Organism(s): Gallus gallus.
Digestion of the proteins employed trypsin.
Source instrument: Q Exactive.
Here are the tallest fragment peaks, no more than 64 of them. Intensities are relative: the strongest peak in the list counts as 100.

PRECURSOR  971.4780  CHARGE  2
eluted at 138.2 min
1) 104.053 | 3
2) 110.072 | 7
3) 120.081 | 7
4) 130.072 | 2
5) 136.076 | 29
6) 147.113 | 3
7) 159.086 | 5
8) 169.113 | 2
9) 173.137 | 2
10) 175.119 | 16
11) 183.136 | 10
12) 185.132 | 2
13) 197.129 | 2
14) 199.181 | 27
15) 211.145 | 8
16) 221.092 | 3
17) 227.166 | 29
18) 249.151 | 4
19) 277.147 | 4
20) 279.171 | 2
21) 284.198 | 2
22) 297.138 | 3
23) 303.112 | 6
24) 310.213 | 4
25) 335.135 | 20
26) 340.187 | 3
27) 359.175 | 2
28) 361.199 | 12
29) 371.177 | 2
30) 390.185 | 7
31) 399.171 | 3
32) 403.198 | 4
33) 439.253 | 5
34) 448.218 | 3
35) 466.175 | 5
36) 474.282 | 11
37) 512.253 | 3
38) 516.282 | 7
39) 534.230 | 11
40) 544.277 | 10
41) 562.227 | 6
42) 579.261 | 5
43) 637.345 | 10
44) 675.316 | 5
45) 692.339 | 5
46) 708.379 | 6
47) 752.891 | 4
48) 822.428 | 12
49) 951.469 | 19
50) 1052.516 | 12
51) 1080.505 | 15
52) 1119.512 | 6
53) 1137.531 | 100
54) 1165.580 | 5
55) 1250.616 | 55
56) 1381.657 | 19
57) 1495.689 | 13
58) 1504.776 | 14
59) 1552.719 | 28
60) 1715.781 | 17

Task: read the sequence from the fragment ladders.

Precursor neutral mass is 1940.941 Da (m/z 971.4780, charge state 2+).

y-ion ladder, read starting at the C-terminus, from H2O plus a proton (19.018):
y1 175.119: +156.101 = R
y2 361.199: +186.080 = W
y3 474.282: +113.083 = L/I
y4 637.345: +163.063 = Y
y5 708.379: +71.034 = A
y6 822.428: +114.049 = N
y7 951.469: +129.041 = E
y8 1080.505: +129.036 = E
y9 1137.531: +57.026 = G
y10 1250.616: +113.085 = L/I
y11 1381.657: +131.041 = M
y12 1495.689: +114.032 = N
y13 1552.719: +57.030 = G
y14 1715.781: +163.062 = Y
From: last y ion; to: whole peptide (MH+); difference: 226.17 = perhaps L/I + L/I

These steps get as far as (226.17 Da)YGNMLGEENAYLWR, leaving the gaps open. Each L may be isoleucine.

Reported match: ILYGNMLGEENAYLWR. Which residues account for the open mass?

Gap 226.17 -> IL (226.168)
Peptide mass: 1940.945 Da (calculated).

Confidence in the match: 0.99
Fragment ions: y9 at 1137.53; y10 at 1250.62; Y immonium at 136.08; y13 at 1552.72; a2 at 199.18; internal-YGN at 335.14; y7 at 951.47; y11 at 1381.66; y14 at 1715.78; y1 at 175.12; y8 at 1080.51; y12 at 1495.69; y2 at 361.20; y6 at 822.43; y3 at 474.28; y4 at 637.35; b5-NH3 at 544.28; y9-H2O at 1119.51; y5 at 708.38; internal-GNM at 303.11; b6-NH3 at 675.32; internal-YGNM at 466.18; b6 at 692.34; internal-YG at 221.09; internal-LYGN at 448.22; M immonium at 104.05; internal-NML at 359.18